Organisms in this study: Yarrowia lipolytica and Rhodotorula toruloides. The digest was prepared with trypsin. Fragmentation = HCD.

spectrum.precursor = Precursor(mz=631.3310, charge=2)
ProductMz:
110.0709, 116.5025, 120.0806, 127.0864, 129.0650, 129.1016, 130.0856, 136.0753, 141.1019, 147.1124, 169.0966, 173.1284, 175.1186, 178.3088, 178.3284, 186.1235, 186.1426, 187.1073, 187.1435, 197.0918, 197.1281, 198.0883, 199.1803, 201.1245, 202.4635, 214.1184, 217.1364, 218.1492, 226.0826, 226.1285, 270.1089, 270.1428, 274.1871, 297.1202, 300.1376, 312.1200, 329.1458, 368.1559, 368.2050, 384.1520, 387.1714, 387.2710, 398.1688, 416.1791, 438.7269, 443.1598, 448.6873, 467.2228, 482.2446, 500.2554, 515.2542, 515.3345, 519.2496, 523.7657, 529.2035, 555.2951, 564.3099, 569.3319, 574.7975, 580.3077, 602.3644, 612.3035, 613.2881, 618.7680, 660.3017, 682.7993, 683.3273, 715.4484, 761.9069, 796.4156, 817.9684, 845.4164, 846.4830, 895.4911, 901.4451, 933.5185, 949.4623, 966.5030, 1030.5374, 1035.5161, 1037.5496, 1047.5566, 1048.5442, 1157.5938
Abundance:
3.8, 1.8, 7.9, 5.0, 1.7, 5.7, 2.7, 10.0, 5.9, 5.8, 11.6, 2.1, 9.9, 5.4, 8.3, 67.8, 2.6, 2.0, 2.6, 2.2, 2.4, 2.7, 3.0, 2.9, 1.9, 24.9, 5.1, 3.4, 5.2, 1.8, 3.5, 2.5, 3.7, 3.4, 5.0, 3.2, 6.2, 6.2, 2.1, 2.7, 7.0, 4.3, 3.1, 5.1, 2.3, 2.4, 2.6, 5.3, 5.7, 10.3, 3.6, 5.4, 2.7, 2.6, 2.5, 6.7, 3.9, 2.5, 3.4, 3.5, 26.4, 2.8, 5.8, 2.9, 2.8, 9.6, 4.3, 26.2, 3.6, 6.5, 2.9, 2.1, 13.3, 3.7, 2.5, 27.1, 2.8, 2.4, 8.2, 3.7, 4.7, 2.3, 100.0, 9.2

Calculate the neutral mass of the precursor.
1260.647 Da. Working: subtract the proton mass 1.00728 from the m/z, then multiply by 2.

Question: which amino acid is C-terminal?
It is arginine (R).

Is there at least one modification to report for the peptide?
None.

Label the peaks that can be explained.
173.1284 is internal LS-CO, 175.1186 is y(1)+, 186.1235 is a(2)+, 197.0918 is b(2)-NH3+, 201.1245 is internal LS, 214.1184 is b(2)+, 274.1871 is y(2)+, 312.1200 is b(3)-NH3+, 329.1458 is b(3)+, 387.2710 is y(3)+, 398.1688 is b(4)-H2O+, 416.1791 is b(4)+, 515.3345 is y(4)+, 529.2035 is b(5)-H2O+, 602.3644 is y(5)+, 660.3017 is b(6)+, 715.4484 is y(6)+, 846.4830 is y(7)+, 933.5185 is y(8)+, 1030.5374 is y(9)-H2O+, 1048.5442 is y(9)+

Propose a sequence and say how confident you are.
NVDSMLSQIVR (99%)

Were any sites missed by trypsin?
No site was missed.

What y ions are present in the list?
y1, y2, y3, y4, y5, y6, y7, y8 and y9.

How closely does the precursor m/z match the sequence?
-1.7 ppm, based on a calculated m/z of 631.3321.